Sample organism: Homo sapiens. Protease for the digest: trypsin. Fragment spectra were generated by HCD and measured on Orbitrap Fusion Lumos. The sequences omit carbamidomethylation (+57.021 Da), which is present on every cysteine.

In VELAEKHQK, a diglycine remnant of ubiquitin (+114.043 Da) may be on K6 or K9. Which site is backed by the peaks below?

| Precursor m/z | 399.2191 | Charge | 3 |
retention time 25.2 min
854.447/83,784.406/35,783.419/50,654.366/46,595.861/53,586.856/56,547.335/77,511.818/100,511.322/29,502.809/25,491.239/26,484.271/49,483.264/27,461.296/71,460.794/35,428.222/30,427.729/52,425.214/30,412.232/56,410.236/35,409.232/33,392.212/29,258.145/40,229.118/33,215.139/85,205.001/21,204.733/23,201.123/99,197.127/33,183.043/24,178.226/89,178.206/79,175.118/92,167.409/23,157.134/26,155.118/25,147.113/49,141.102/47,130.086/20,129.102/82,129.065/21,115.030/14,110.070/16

The position is K6, as in VELAEK[GG]HQK. The signal assigned to y1 at 147.113, y3 at 412.232 and b6 at 784.406 is compatible with K6 and not with K9.

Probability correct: 99%
Explained peaks: 110.070 (Imm-H); 129.102 (y1-18); 130.086 (y1-17); 147.113 (y1); 201.123 (a2); 229.118 (b2); 258.145 (y2-17); 392.212 (y5^2); 412.232 (y3); 427.729 (y6^2); 484.271 (y7^2); 654.366 (y4); 783.419 (y5); 784.406 (b6); 854.447 (y6)